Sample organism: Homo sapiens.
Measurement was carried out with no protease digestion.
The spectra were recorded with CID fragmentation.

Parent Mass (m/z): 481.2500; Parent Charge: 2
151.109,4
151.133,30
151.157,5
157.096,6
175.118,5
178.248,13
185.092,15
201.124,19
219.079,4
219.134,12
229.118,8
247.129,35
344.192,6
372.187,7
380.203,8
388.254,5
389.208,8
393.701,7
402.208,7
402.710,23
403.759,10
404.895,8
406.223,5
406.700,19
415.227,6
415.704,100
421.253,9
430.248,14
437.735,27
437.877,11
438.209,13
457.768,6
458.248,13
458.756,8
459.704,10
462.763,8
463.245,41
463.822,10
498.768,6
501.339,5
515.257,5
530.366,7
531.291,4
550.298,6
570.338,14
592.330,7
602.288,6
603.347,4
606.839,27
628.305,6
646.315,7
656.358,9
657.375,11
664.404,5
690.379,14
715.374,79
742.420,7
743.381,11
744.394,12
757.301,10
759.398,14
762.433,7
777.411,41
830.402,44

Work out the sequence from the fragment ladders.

The neutral mass of the precursor (m/z 481.2500, 2+) is 960.485 Da.

Start at 19.018 (water plus a proton) and follow the y series from the C-terminus:
y2 247.129: +228.111 = perhaps D + L/I, or E + V, or M + P (order unknown)
y? 603.347: +356.218 = a gap that this step does not resolve
y? 690.379: +87.032 = S
y? 777.411: +87.032 = S
The whole peptide (MH+) lies 184.08 above the last y ion, matching perhaps P + S (order unknown)

The b series is read from the N-terminus and starts from a proton (1.007):
b2 185.092: +184.085 = perhaps P + S (order unknown)
b? 515.257: +330.165 = a gap that this step does not resolve
b? 602.288: +87.031 = S
b? 715.374: +113.086 = L/I
b? 830.402: +115.028 = D
Beyond the last b ion, up to the whole peptide (MH+, less water): 113.08 = L/I

b 515.257 plus y 603.347 differs from the neutral mass plus two protons by 156.10 = R

From these steps alone: (184.085 Da)SSRSLDL. Any L could be I.

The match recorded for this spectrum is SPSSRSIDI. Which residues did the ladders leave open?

SP accounts for the 184.085 gap (calc. 184.085).
The peptide's calculated mass is 960.488 Da.

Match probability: 99%
Annotation:
b8++	415.70
b7	715.37
b8	830.40
y7	777.41
y2	247.13
y8++	437.74
int SI	201.12
b8-H2O++	406.70
b2	185.09
y6	690.38
y7-H2O	759.40
y2-H2O	229.12
y7-H2O++	380.20
y7++	389.21
b6	602.29
a2	157.10
b5	515.26
y5	603.35